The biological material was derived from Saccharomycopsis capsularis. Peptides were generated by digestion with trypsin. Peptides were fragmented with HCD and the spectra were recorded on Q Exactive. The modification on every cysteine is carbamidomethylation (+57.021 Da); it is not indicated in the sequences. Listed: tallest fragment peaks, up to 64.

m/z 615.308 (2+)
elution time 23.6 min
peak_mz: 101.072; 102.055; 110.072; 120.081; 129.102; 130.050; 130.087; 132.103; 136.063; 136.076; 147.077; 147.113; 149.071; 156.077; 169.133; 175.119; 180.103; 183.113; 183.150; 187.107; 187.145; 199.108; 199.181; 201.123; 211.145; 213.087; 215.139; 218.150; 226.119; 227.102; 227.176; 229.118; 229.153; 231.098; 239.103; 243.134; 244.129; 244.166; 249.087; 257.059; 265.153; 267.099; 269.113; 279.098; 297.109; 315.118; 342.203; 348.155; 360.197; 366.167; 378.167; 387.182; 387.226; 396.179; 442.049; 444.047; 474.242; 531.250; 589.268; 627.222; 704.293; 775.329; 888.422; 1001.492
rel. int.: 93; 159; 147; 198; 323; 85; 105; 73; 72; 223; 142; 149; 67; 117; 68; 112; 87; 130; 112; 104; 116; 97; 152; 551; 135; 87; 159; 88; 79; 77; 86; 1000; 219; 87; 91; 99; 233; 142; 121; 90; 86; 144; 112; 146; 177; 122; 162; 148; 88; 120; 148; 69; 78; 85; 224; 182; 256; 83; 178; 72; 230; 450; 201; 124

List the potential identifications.
VEIIAN(+0.98)DQGNR
Conf.: 95%
Other contenders: VEILAN(+0.98)DQGNR (5%)
Mass alone cannot separate the I and L versions.

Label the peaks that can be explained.
- 229.118: b2
- 201.123: a2
- 775.329: y7
- 474.242: y4
- 704.293: y6
- 888.422: y8
- 589.268: y5
- 342.203: b3
- 102.055: immonium E
- 1001.492: y9
- 175.119: y1
- 101.072: immonium Q

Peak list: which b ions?
b2 and b3.